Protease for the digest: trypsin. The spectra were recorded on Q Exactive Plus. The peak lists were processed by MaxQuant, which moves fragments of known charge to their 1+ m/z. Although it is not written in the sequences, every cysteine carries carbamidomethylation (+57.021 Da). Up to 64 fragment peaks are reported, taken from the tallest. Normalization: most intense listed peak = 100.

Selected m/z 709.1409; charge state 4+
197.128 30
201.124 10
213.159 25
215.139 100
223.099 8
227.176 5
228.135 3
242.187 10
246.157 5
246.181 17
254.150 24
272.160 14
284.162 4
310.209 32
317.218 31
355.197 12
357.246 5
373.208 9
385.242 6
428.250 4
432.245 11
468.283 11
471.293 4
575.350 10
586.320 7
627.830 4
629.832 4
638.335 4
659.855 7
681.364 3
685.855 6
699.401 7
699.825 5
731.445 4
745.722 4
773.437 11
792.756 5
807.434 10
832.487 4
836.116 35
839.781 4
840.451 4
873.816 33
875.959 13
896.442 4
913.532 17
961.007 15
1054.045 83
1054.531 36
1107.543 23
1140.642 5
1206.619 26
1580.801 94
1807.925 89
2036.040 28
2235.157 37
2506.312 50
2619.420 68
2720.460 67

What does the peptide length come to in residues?
The peptide is 28 residues long.

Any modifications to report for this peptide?
No, none to report.

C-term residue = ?
K, lysine.

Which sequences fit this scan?
ITISAIKADIGGIGGHTRPSDELVDAVK
Est. probability: 99%

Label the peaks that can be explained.
b2-H2O at 197.13, int. IS at 201.12, int. LV at 213.16, b2 at 215.14, int. IGG at 228.14, int. IK at 242.19, y2 at 246.18, int. ISA-H2O at 254.15, int. ISA at 272.16, b3-H2O at 310.21, y3 at 317.22, int. TISA at 373.21, int. ISAI at 385.24, int. IKAD at 428.25, y4 at 432.25, b5-H2O at 468.28, y22^3 at 745.72, y7 at 773.44, y25^3 at 836.12, b25^3 at 839.78, y26^3 at 873.82, y17^2 at 875.96, b9 at 913.53, y19^2 at 961.01, y21^2 at 1054.05, y10-H2O at 1054.53, b12 at 1140.64, y15 at 1580.80, y18 at 1807.93, y20 at 2036.04, y22 at 2235.16, y25 at 2506.31, y26 at 2619.42, y27 at 2720.46

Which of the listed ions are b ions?
b2, b9, b12 and b25.

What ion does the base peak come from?
The peak at m/z 215.139 is b2: the first 2 residues (IT), charge 1+.

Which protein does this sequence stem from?
Fructose-1,6-bisphosphate aldolase/phosphatase (fbp, A0A060HR72), residues 3 to 30.

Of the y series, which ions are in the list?
y2, y3, y4, y7, y15, y17, y18, y19, y20, y21, y22, y25, y26 and y27.